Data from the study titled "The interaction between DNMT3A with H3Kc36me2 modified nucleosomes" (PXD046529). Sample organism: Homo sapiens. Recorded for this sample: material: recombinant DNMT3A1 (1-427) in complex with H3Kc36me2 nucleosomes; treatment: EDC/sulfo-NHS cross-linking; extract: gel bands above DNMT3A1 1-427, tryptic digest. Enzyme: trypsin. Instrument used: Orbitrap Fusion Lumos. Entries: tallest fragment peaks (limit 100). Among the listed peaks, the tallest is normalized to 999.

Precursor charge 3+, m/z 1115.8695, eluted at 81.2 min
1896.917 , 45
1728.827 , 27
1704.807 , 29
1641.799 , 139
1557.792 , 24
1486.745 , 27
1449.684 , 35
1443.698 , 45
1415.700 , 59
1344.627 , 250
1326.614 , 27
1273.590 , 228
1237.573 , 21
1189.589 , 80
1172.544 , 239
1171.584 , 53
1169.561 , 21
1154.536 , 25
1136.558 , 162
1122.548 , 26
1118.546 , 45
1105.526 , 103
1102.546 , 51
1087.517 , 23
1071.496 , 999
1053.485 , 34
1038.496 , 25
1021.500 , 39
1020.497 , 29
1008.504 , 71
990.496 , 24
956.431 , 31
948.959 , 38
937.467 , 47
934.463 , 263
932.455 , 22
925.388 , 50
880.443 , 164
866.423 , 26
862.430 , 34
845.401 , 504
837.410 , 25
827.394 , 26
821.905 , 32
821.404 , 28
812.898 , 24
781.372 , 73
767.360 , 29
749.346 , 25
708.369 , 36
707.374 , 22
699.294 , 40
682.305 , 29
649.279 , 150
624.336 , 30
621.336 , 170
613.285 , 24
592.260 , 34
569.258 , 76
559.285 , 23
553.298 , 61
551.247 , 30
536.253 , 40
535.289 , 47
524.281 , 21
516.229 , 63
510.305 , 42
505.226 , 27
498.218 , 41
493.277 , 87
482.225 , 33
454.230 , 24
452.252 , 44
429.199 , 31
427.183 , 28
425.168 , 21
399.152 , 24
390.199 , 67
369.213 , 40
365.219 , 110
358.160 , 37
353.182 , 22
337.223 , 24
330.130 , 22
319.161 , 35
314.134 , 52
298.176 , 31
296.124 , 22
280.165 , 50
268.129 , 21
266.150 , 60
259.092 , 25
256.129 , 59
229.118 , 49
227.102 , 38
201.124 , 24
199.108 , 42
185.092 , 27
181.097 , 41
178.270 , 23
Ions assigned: internal PT-H2O 181.097 | internal SP 185.092 | internal PT 199.108 | a2 201.124 | internal PE 227.102 | b2 229.118 | internal ASP 256.129 | internal EE 259.092 | internal PPA 266.150 | internal PTV-H2O 280.165 | internal PTD-H2O 296.124 | internal PTV 298.176 | internal PTD 314.134 | y3 319.161 | internal EEA 330.130 | internal ASPP 353.182 | b3 358.160 | internal PPAV 365.219 | internal PTVA 369.213 | y4 390.199 | b4 429.199 | internal PASPT 454.230 | internal PTDPA 482.225 | internal PPAVQ 493.277 | b5-H2O 498.218 | y5 505.226 | b5 516.229 | internal PAVQQ 524.281 | y11++ 536.253 | internal PASPTV 553.298 | internal PTDPAS 569.258 | y6 592.260 | b6 613.285 | internal PPAVQQ 621.336 | y7 649.279 | b8 781.372 | y17++ 821.404 | y17++ isotope 821.905 | y9-H2O 827.394 | y9 845.401 | b9-H2O 862.430 | b9 880.443 | y20++ 948.959 | y10-H2O 956.431 | b10-H2O 990.496 | b10 1008.504 | y11-H2O 1053.485 | y11 1071.496 | y23++ 1105.526 | b11-H2O 1118.546 | b11 1136.558 | y12-H2O 1154.536 | y24++ 1169.561 | y12 1172.544 | y13 1273.590 | y14-H2O 1326.614 | y14 1344.627 | y29++ 1415.700 | y15 1443.698 | b14 1449.684 | y17 1641.799 | b17 1704.807 | y18 1728.827 | y20 1896.917
Proposed peptide: VEEASPPAVQQPTDPASPTVATTPEPVGSDAGDK
Posterior probability: 0.99
Modified residues: none; Elemental formula: C142H225N37O56; Calculated monoisotopic mass: 3344.5896 Da; Error: -0.9 ppm; Organism: Homo sapiens; Neutral mass: 3344.587 Da